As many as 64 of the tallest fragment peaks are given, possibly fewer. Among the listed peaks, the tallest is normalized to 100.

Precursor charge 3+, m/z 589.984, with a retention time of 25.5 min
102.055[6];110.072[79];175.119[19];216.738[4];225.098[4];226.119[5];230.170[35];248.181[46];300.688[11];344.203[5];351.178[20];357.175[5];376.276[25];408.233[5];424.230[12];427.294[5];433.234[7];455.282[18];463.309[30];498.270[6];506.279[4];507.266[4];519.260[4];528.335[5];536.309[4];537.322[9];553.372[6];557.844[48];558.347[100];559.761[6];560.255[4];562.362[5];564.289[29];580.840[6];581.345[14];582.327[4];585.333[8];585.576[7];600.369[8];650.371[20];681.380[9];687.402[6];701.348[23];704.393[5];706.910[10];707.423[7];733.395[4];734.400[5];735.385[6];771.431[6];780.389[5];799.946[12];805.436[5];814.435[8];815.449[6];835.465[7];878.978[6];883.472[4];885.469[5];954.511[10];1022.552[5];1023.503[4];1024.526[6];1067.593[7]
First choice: (+229.16)-PGAPETTALHGGFQR (high)
Mods: a TMT 6/10/11-plex tag on the N-terminus
Chemical formula: C75[13C]4H123N22[15N]O23
Calculated monoisotopic mass: 1766.9267 Da
Share of listed intensity explained: 34%
Bond coverage: 8 of 14
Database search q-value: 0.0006
Observed mass: 1766.930 Da
Order not fixed by the main ion series: P1-A3, P4-E5, G12-Q14
Peak identities: imm. E at 102.055 | imm. H at 110.072 | y1 at 175.119 | internal-GAP at 226.119 | tag ion at 230.170 | y6(2+) at 351.178 | b3 at 455.282 | y4 at 507.266 | y5 at 564.289 | b5 at 681.380 | y6 at 701.348 | y7 at 814.435 | b7 at 883.472 | y8 at 885.469 | b8 at 954.511 | b9 at 1067.593

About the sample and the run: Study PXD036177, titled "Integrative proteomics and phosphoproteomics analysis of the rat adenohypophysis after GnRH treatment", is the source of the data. Sample source (organism): Rattus norvegicus. Experimental condition: material: adenohypophysis; multiplexed conditions: negative control and GnRH (gonadorelin) treated. Proteolysis was carried out with trypsin. Mass spectrometer Q Exactive HF, fragmentation HCD.